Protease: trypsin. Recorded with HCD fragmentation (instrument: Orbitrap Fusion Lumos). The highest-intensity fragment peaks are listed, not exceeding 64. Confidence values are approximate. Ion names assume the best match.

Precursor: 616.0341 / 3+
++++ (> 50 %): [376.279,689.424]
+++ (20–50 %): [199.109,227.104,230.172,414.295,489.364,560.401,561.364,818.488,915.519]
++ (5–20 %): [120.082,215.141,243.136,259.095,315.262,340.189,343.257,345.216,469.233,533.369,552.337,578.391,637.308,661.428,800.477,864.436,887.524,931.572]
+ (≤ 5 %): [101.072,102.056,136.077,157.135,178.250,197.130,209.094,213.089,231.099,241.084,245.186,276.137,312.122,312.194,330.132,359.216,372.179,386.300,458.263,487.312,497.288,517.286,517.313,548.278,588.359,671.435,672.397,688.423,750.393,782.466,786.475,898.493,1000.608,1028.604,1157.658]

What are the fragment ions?
101.072 [Q immonium], 102.056 [E immonium], 120.082 [F immonium], 199.109 [internal PE-CO], 209.094 [internal PE-H2O], 215.141 [internal EI-CO], 227.104 [internal PE], 230.172 [cleaved tag], 231.099 [internal EE-CO], 241.084 [internal EE-H2O], 243.136 [internal EI], 245.186 [y2 2+], 259.095 [internal EE], 276.137 [internal FQ], 312.122 [internal EEA-H2O], 315.262 [a1], 330.132 [internal EEA], 340.189 [internal PEI], 343.257 [b1], 372.179 [internal EIE], 376.279 [y1], 386.300 [a2], 414.295 [b2], 469.233 [internal PEIE], 489.364 [y2], 533.369 [a3], 560.401 [y3], 561.364 [b3], 661.428 [a4], 671.435 [y4-H2O], 672.397 [b4-NH3], 689.424 [b4], 786.475 [b5], 800.477 [y5-H2O], 818.488 [y5], 887.524 [a6], 898.493 [b6-NH3], 915.519 [b6], 931.572 [y6], 1000.608 [a7], 1028.604 [b7], 1157.658 [b8]

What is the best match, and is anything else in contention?
(tmt)-LAFQPEIEEALK(tmt)
Conf.: 99%

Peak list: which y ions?
y1, y2, y3, y5 and y6.